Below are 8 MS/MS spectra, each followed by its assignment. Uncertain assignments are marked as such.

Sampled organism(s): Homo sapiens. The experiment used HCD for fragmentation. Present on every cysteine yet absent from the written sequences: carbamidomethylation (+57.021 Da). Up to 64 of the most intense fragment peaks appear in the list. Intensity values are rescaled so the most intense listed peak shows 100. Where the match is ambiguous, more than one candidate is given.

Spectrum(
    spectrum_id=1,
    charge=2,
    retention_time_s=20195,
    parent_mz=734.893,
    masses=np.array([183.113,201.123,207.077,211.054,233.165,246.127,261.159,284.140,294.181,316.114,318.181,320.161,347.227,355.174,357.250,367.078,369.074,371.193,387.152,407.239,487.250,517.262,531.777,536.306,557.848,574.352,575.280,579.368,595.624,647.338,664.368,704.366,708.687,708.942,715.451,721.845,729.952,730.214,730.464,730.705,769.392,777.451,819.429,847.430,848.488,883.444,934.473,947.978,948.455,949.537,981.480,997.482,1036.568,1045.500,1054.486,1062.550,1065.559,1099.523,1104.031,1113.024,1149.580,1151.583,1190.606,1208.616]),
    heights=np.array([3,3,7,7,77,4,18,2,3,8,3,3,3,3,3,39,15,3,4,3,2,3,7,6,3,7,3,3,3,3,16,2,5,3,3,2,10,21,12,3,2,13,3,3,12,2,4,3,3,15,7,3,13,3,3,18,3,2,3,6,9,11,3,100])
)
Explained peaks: y2 +FK 294.181, y4 +EL 536.306, y5 +Q 664.368, y6 +I 777.451, y7 +A 848.488, y8 +T 949.537, y9 +S 1036.568, y11 +GN[+0.9840] 1208.616, b2 +FI 261.159, b3 +G 318.181, y5-NH3 647.338, y11-H2O 1190.606, a2 233.165, int IQE 371.193
Candidate peptides:
1. FIGN[+0.9840]STAIQELFK (confidence 0.99)

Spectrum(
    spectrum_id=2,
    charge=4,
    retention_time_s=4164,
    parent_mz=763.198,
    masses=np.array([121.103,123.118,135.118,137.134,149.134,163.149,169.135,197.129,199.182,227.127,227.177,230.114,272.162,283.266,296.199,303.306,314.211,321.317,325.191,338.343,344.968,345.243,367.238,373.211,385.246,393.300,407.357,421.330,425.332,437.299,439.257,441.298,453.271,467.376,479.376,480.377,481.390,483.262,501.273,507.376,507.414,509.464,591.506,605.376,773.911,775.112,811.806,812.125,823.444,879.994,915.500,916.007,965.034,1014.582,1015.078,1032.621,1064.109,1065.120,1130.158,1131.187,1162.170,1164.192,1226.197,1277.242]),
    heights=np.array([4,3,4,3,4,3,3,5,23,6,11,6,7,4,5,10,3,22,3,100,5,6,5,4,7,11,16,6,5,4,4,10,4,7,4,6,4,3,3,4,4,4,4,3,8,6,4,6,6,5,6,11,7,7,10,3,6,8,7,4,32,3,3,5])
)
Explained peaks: y13++ 773.911, y14++ +V 823.444, y15++ +I 879.994, y16++ +A 915.500, y17++ +V 965.034, y18++ +V 1014.582, y19++ +V 1064.109, y21++ +PV 1162.170, y21+++ 775.112, y22++ +Q 1226.197, b2 +IL 227.177, b3 +S 314.211, b4 +A 385.246, b3-H2O 296.199, b4-H2O 367.238, b22-H2O++ 1131.187, a2 199.182, int LSA 272.162, int QPV 325.191, int SAIT 373.211, y16++ iso1 916.007, y18++ iso1 1015.078
Candidate peptides:
1. ILSAITQPVVVVAIVGLYRTGKSYLM[+15.9949]NK (confidence 0.90)

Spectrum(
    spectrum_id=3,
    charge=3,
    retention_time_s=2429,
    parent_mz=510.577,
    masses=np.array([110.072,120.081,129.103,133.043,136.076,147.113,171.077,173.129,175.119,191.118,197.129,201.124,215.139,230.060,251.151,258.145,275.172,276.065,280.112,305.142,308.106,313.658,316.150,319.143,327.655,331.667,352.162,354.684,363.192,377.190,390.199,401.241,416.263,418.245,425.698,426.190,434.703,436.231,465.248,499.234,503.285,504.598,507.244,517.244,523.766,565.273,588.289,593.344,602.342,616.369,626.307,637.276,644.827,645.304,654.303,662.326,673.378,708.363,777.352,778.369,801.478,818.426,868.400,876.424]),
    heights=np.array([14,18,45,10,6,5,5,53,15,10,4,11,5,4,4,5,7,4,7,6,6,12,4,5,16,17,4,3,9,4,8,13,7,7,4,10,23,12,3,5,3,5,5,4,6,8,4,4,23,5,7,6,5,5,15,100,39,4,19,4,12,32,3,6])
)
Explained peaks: y1 +R 175.119, y3 +NF 436.231, y4 +E 565.273, y5 +P 662.326, y5++ 331.667, y6 +D 777.352, y7 +V 876.424, y8++ +H 507.244, b2 +CD 276.065, b4 +KL 517.244, b5 +H 654.303, b5++ 327.655, b6++ +V 377.190, b7 +D 868.400, b7++ 434.703, y5-NH3 645.304, b4-H2O 499.234, b5-NH3 637.276, b5-NH3++ 319.143, b7-H2O++ 425.698, b7-NH3++ 426.190, a1 133.043, a5 626.307, int LH 251.151, int HVD 352.162, int LHVD 465.248, H immonium 110.072, F immonium 120.081
Candidate peptides:
1. CDKLHVDPENFR (confidence 0.99)

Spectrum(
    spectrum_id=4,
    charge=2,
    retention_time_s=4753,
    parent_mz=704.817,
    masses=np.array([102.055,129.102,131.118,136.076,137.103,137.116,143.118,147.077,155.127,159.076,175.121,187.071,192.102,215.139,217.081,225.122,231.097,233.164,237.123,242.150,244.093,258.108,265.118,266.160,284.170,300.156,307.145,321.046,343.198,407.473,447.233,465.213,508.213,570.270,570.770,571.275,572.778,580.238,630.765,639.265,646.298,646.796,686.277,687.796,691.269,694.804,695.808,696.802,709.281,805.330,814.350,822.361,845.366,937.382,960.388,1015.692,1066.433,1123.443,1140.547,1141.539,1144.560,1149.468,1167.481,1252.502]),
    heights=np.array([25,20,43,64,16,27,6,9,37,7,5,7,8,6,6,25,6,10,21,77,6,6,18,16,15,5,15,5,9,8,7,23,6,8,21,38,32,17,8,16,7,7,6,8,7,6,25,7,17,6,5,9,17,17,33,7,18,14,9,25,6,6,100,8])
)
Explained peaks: y2 +CK 307.145, y4 +GT 465.213, y5 +D 580.238, y6 +E 709.281, y7 +L 822.361, y8 +D 937.382, y9 +E 1066.433, y10 +T 1167.481, b2 +IQ 242.150, b3 +T 343.198, y1-H2O 129.102, y6-H2O 691.269, y7-NH3 805.330, y10-H2O 1149.468, y11-H2O++ 639.265, b2-NH3 225.122, p-H2O++ 695.808, E immonium 102.055
Candidate peptides:
1. IQTEDLEDGTCK (confidence 0.99)

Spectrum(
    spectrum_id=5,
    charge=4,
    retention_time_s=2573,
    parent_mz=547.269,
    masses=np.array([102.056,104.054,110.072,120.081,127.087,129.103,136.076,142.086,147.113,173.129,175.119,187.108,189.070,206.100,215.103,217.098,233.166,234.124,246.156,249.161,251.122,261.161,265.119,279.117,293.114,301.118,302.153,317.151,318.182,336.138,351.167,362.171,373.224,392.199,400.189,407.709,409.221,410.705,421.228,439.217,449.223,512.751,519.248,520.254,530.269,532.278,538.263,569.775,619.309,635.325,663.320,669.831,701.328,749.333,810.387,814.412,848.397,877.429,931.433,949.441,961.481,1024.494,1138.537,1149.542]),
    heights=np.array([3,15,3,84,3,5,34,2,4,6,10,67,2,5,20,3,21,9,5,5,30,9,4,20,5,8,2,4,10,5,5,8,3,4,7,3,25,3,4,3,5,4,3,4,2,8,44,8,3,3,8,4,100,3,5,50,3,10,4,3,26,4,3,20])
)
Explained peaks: y1 +R 175.119, y2 +A 246.156, y3 +Y 409.221, y4 +E 538.263, y5 +Y 701.328, y5++ 351.167, y6 +L 814.412, y6++ 407.709, y7 +F 961.481, y9 +GM 1149.542, y4-H2O 520.254, b2-H2O 217.098, int DV-CO 187.108, int GM 189.070, int DV 215.103, int FL-CO 233.166, int MF-CO 251.122, int FL 261.161, int YE-CO 265.119, int MF 279.117, int YE 293.114, int LGM 302.153, int FLG 318.182, int GMF 336.138, int DVF 362.171, int MFL 392.199, int FLGM 449.223, E immonium 102.056, M immonium 104.054, F immonium 120.081, Y immonium 136.076
Candidate peptides:
1. YAEAKDVFLGMFLYEYAR (confidence 0.90)
Looks chimeric with: LYHSEAFTVNFGDTEEAKK, charge 4, m/z 547.27; its peaks: y1 147.113, b7 848.397, y8 877.429, b8 949.441, y9 1024.494, y10 1138.537

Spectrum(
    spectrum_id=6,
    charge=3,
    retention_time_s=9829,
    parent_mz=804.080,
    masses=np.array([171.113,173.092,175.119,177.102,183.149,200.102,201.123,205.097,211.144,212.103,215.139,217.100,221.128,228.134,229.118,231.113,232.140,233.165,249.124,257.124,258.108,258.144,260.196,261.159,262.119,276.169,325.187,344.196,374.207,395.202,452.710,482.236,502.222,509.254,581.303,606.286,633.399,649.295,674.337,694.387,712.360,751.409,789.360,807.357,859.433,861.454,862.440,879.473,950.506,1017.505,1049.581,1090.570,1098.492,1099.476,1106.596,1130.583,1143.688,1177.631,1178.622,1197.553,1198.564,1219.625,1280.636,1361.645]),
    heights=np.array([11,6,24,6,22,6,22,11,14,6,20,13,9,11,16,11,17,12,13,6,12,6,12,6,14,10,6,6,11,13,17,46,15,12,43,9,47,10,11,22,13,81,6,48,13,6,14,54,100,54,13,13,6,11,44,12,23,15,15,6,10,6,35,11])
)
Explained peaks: y1 +R 175.119, y2 +G 232.140, y3 +Y 395.202, y4 +S 482.236, y5 +V 581.303, y6 +I 694.387, y7 +G 751.409, y8 +Q 879.473, y9 +A 950.506, y10 +V 1049.581, y21+++ 712.360, b2 +FK 276.169, b7 649.295, b9 +PL 859.433, b13 1361.645, y8-H2O 861.454, y8-NH3 862.440, int GGP 212.103, int AQG 257.124, int GGPL 325.187
Candidate peptides:
1. FKGDSGGPLVCN[+0.9840]KVAQGIVSYGR (confidence 0.90)
2. FKGDSGGPLVCNKVAQGIVSYGR picked at isotope +1 (confidence 0.10)

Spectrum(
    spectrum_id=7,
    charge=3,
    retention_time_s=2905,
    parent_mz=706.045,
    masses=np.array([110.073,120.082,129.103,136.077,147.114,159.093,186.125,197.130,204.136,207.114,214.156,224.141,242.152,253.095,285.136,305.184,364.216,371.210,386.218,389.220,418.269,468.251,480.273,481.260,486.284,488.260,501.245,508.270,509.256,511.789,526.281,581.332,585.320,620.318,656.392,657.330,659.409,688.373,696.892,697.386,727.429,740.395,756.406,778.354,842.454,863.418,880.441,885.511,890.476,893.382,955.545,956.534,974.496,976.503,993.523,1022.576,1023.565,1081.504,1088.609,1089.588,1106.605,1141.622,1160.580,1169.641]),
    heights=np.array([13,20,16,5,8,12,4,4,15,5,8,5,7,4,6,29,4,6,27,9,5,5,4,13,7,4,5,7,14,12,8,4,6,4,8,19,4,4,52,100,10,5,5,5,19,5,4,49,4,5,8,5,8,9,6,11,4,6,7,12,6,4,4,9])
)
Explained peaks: y1 +K 147.114, y2 +G 204.136, y3 +T 305.184, y4 +I 418.269, y6 +QL 659.409, y8 +PE 885.511, y9 +H 1022.576, y9++ 511.789, y10 +F 1169.641, y10++ 585.320, b4 386.218, y1-H2O 129.103, y2-H2O 186.125, y12-H2O++ 696.892, y12-NH3++ 697.386, int QL-CO 214.156, int QL 242.152, int FH 285.136, int QLF 389.220, int PEQL 468.251, int QLFH 526.281, int PEQLI 581.332, H immonium 110.073, F immonium 120.082, Y immonium 136.077
Candidate peptides:
1. RAGTYRQLFHPEQLITGK picked at isotope +1 (confidence 0.60)
2. RAGTYRQ[+0.9840]LFHPEQLITGK (confidence 0.30)

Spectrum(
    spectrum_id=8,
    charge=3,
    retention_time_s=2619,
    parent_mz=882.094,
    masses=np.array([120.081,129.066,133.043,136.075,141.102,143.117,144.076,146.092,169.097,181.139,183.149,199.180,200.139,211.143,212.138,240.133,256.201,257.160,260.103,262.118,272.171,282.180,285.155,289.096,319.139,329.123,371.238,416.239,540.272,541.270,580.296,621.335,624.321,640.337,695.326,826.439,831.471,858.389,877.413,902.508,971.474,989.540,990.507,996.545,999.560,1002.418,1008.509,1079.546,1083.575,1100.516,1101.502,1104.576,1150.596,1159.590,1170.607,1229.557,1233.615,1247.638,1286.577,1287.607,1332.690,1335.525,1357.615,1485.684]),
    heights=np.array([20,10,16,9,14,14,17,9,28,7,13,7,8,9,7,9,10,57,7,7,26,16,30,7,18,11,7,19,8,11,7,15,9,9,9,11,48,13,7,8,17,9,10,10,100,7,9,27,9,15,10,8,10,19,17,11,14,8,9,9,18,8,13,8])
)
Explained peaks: y2 +PR 272.171, y3 +V 371.238, y5 +SY 621.335, y7 +PL 831.471, y7++ 416.239, y8 +A 902.508, y9 +P 999.560, y10 +C 1159.590, y10++ 580.296, b7 858.389, b8 +L 971.474, b9 +E 1100.516, b10 +E 1229.557, b11 +G 1286.577, b12 +A 1357.615, b13 +Q 1485.684, b5-H2O 540.272, int APL 282.180, int CPA 329.123, C(cam) immonium 133.043, Y immonium 136.075
Candidate peptides:
1. RGIACHYLEEGAQCPAPLSYVPR (confidence 0.99)